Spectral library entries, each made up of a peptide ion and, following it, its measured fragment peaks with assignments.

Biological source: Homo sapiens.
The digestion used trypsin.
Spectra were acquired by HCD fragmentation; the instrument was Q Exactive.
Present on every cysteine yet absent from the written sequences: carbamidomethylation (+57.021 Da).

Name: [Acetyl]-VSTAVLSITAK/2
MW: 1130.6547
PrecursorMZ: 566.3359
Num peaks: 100
101.072 7
102.055 2
110.072 6
114.092 91 a1
115.087 5
116.071 2
120.081 7
129.102 13 y1-H2O
130.086 6 y1-NH3
136.076 69
143.081 5
143.118 5
145.098 7
147.113 13 y1
155.118 9
159.092 9
171.077 5
171.112 5
171.149 2
173.093 10
173.128 60
175.119 15
183.113 12
185.165 4
187.108 2
193.097 10
197.128 4
200.140 4 y2-H2O
201.124 55 a2
207.113 4
209.165 9
211.108 27 b2-H2O
213.088 3
213.160 2
218.150 13 y2
224.103 4
225.124 6
229.118 21 b2
235.144 14
242.113 4
254.149 2 internal TAV-H2O
261.125 2
261.159 4
263.139 4
266.149 4
272.160 8 internal TAV
282.182 3
284.160 10
286.149 5
294.145 14
296.197 4
302.170 4 a3
306.145 13
312.155 23 b3-H2O
319.199 29 y3
322.249 12
330.166 6 b3
333.188 2
337.188 5
341.182 3
353.218 5
355.198 11
359.193 4 internal STAV
365.183 5
371.230 3 internal AVLS
373.210 7 a4
377.219 2
383.192 15 b4-H2O
397.245 4
401.203 9 b4
405.214 4
432.282 7 y4
435.333 21
446.270 4
449.216 5
453.346 5
454.267 10
466.242 8
468.282 2
472.277 6 a5
490.278 2
500.271 5 b5
504.809 6
519.314 29 y5
548.417 100
613.308 15
632.398 37 y6
646.390 17
660.384 4
726.394 27
731.464 28 y7
759.468 13
802.506 27 y8
825.467 11
860.514 11
903.553 25 y9
913.552 2
931.558 30
988.522 4
990.584 16 y10
Confidence: highly likely, 85%